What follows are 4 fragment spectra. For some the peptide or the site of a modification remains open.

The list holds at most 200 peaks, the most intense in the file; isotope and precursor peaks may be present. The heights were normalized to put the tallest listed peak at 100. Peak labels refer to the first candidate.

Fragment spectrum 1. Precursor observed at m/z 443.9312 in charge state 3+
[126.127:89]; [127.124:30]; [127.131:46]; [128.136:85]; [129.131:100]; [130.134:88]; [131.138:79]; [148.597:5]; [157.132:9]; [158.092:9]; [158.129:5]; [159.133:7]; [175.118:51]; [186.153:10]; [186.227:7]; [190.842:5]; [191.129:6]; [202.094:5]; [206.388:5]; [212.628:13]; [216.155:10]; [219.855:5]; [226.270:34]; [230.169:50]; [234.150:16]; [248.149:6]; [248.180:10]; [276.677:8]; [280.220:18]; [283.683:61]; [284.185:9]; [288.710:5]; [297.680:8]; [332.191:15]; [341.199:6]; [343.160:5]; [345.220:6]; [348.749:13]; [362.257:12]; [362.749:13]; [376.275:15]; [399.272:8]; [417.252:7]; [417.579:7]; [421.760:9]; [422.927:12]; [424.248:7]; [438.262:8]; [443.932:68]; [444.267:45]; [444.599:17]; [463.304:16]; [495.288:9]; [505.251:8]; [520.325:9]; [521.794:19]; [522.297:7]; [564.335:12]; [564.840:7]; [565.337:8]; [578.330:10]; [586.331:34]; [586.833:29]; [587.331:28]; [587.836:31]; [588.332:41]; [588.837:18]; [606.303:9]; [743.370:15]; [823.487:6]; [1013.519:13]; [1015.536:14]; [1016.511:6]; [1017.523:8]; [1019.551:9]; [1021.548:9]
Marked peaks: 175.118 y1 +R; 345.220 y3 +GL; 505.251 y4 +C(+57.02); 606.303 y5 +T; 743.370 y6 +H; 362.749 b2^2 +(+229.16)-K(+229.16)H; 521.794 b5^2 +TC(+57.02)G; 578.330 b6^2 +L; 158.092 y1-17; 438.262 p-17^3; 443.932 p^3; 230.169 intact tag; 126.127 tag reporter; 127.124 tag reporter; 127.131 tag reporter; 128.136 tag reporter; 129.131 tag reporter; 130.134 tag reporter; 131.138 tag reporter; 444.267 p^3 iso1; 444.599 p^3 iso2; 522.297 b5^2 iso1
Putative peptide: (+229.16)-K(+229.16)HTC(+57.02)GLR
Chance of being right: 95%
Other possibilities: n/a
Calculated mass: 1328.7753 Da
Species: Homo sapiens
Order not shown by the fragments: none

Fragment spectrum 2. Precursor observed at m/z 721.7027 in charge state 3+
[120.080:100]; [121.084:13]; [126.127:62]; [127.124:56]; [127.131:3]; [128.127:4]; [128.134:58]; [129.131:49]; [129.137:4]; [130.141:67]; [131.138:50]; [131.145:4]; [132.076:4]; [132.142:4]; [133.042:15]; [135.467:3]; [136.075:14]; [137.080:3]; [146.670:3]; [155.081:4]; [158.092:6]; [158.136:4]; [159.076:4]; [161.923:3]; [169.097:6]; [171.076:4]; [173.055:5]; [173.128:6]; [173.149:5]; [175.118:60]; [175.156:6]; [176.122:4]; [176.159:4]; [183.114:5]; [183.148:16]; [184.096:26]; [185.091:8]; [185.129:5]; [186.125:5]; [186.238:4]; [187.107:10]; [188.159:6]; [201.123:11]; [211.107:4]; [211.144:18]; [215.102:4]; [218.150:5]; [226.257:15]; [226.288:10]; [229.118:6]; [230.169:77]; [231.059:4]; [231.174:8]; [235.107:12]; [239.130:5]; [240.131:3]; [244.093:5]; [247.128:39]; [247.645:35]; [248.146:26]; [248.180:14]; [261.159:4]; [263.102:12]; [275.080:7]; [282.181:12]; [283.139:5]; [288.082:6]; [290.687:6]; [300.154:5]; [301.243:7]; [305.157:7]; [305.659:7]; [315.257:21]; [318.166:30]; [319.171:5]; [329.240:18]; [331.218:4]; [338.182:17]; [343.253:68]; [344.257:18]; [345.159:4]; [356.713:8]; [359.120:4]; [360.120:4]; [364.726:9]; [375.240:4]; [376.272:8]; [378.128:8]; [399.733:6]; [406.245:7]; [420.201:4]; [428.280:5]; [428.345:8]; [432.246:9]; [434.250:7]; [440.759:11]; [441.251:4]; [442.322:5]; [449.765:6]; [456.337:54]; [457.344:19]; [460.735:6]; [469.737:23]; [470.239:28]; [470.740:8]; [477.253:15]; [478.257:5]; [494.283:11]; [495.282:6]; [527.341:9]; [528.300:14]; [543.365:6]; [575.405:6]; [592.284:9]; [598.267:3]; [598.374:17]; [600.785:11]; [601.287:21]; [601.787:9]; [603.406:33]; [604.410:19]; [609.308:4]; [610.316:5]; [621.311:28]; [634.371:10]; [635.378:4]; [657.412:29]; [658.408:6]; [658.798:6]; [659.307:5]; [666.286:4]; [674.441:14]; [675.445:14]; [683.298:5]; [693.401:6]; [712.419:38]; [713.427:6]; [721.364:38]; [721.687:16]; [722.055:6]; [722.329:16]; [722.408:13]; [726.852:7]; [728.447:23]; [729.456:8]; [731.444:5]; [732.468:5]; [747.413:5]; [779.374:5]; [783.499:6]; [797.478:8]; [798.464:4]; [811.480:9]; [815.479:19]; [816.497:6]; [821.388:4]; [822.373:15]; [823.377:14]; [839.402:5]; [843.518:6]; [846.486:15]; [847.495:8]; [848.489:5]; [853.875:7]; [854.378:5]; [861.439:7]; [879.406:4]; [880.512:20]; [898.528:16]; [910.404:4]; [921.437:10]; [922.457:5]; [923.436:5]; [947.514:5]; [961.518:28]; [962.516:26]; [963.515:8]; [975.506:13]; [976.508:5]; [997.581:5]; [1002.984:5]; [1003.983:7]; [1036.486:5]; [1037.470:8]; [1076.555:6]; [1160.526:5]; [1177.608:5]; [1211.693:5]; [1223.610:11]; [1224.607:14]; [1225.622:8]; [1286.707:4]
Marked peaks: -
Putative peptide: unassigned

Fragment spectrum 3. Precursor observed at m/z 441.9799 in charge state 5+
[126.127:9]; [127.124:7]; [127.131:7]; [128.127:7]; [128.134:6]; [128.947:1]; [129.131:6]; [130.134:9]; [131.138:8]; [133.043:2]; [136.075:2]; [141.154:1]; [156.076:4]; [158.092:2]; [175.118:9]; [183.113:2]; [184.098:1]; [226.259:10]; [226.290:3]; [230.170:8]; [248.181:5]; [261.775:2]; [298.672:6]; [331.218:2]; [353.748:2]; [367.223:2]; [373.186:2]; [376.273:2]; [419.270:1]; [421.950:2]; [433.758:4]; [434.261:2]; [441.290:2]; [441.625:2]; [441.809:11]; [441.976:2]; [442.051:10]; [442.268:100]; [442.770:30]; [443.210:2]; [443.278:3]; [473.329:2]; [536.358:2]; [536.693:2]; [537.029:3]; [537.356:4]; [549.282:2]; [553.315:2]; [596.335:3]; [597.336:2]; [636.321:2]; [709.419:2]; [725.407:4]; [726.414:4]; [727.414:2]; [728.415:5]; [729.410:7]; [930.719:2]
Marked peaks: -
Putative peptide: no reliable match

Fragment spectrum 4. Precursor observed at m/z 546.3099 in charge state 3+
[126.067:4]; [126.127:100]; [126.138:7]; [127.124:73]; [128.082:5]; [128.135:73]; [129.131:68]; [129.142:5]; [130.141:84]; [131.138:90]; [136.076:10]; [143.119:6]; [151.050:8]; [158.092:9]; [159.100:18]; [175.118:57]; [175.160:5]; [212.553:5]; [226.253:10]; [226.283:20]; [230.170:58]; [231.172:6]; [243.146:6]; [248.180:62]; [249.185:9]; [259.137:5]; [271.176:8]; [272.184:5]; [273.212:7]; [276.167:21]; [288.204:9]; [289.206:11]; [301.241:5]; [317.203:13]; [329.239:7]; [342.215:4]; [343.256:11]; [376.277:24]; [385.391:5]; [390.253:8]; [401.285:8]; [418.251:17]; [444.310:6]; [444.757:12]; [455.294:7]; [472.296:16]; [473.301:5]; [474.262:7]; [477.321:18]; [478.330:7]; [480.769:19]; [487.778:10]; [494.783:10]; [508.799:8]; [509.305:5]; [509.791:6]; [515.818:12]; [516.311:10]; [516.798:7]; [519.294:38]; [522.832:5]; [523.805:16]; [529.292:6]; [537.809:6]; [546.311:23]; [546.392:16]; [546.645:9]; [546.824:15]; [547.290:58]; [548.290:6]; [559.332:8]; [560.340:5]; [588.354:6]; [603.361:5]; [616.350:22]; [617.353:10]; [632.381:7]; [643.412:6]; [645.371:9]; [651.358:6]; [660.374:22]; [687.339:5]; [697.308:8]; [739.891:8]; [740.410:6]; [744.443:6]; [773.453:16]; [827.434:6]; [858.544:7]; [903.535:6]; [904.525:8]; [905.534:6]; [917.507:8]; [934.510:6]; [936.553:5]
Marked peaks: -
Putative peptide: none found

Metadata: Derived from Homo sapiens. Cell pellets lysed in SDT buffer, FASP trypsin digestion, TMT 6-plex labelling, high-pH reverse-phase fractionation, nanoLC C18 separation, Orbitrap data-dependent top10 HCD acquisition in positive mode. Sample conditions: strain: SaOS-2; material: osteosarcoma cells; tmt mix: MST4 overexpression and empty vector control, three replicates each. The peptides come from proteins digested with trypsin. Spectra from Orbitrap Fusion, fragmentation method HCD.